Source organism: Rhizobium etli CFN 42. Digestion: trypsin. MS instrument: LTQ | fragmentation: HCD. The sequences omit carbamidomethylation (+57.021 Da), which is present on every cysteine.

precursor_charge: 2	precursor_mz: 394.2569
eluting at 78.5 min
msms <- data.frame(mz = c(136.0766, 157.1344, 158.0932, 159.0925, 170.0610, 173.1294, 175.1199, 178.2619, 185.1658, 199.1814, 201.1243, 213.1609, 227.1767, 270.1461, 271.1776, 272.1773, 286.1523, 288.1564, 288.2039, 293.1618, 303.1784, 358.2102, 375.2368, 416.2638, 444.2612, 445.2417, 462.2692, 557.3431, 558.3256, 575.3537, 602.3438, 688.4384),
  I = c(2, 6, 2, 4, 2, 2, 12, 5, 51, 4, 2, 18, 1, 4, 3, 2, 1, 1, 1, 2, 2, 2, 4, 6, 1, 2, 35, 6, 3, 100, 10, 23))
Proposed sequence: VLLSSLR
Probability: 0.99
Close rivals: none found
Modified residues: none
Molecular formula: C35H66N10O10
Neutral mass: 786.499 Da
Annotated peaks:
| m/z | ion |
|---|---|
| 158.09 | y1-NH3 |
| 173.13 | LS-CO internal |
| 175.12 | y1 |
| 185.17 | a2 |
| 199.18 | LL-CO internal |
| 201.12 | LS internal |
| 213.16 | b2 |
| 227.18 | LL internal |
| 270.15 | LSS-H2O internal |
| 271.18 | y2-NH3 |
| 288.16 | LSS internal |
| 288.20 | y2 |
| 358.21 | y3-NH3 |
| 375.24 | y3 |
| 444.26 | y4-H2O |
| 445.24 | y4-NH3 |
| 462.27 | y4 |
| 557.34 | y5-H2O |
| 558.33 | y5-NH3 |
| 575.35 | y5 |
| 688.44 | y6 |